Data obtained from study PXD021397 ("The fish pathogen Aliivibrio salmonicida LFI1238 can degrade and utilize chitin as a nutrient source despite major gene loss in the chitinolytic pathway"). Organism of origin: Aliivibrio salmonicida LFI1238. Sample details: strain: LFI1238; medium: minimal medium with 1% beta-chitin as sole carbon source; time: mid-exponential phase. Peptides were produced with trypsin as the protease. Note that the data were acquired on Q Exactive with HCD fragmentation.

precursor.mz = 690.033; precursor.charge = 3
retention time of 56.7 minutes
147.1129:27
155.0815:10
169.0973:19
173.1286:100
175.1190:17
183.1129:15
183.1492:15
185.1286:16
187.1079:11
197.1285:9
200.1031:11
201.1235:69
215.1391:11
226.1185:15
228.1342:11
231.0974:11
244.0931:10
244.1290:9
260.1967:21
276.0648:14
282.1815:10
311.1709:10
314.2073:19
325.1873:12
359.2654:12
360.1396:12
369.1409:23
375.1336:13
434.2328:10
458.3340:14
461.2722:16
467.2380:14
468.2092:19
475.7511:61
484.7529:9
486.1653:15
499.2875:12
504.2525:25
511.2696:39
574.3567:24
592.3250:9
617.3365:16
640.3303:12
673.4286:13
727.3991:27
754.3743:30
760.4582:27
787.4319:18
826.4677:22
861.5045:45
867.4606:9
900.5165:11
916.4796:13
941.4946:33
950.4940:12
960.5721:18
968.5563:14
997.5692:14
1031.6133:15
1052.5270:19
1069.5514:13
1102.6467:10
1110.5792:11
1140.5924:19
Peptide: SILAATEELAQDVN[Ammonia-loss]GDVVIK, 0.70
Explained peaks: a2 173.1286 | b2 201.1235 | y9 941.4946 | y1 147.1129 | y7 727.3991 | int DVN[Ammonia-loss]G 369.1409 | y8 826.4677 | y2 260.1967 | y11 1140.5924 | y10-NH3 1052.5270 | b3 314.2073 | int AAT-H2O 226.1185 | b2-H2O 183.1129 | y4 458.3340 | y10 1069.5514 | int TEE 360.1396 | y3 359.2654 | int AAT 244.1290